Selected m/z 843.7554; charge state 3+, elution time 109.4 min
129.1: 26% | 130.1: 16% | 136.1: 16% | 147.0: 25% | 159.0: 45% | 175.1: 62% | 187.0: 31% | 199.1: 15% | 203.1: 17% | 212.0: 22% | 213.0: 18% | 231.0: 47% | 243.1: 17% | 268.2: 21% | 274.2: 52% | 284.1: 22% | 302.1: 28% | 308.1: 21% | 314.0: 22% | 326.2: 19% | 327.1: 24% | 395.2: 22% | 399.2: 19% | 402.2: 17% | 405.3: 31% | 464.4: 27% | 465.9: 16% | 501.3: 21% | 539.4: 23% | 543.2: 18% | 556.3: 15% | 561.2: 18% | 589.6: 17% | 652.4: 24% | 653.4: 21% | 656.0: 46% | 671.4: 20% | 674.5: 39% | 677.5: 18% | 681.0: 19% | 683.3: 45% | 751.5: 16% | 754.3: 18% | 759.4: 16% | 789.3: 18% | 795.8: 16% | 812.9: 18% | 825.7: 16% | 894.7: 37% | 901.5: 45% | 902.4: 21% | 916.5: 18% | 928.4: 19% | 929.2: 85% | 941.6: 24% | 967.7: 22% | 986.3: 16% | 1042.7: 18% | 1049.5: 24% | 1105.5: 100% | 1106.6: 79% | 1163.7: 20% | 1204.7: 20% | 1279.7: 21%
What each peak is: immonium Y at 136.1; y(1) at 175.1; a(2) or y(3)++ at 203.1; b(2) at 231.0; y(2) at 274.2; b(3)-H2O at 284.1; b(3) at 302.1; y(3) at 405.3; b(6)-H2O at 543.2; b(6) at 561.2; y(5) at 683.3; y(6) at 754.3; y(7) at 901.5; y(7) isotope at 902.4; y(17)++ at 928.4; y(20)++ at 1049.5; y(9) at 1105.5; y(9) isotope at 1106.6; y(10) at 1204.7
Possible sequences:
1) TEAMAGLPPLSSGLVGFFAYDMVR (near certain, 99%)
Modified residues: none
Elemental formula: C115H177N27O33S2
Precursor mass error: +0.0 ppm
Cleavages seen: 13 of 23
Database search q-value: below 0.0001
Taxon: Mycolicibacterium smegmatis
Observed mass: 2528.244 Da
Order not fixed by the main ion series: T1-E2, A5-G6, P8-L14, G16-F17, Y20-D21

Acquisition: Source species: Mycolicibacterium smegmatis. Conditions of this sample: material: whole cells; medium: Middlebrook 7H9; time: mid-exponential phase (OD600 0.8); genotype: nagA deletion mutant. The protease here was trypsin. Spectra were acquired on Orbitrap Fusion. Low-resolution MS/MS; allow 0.5 m/z on fragment masses.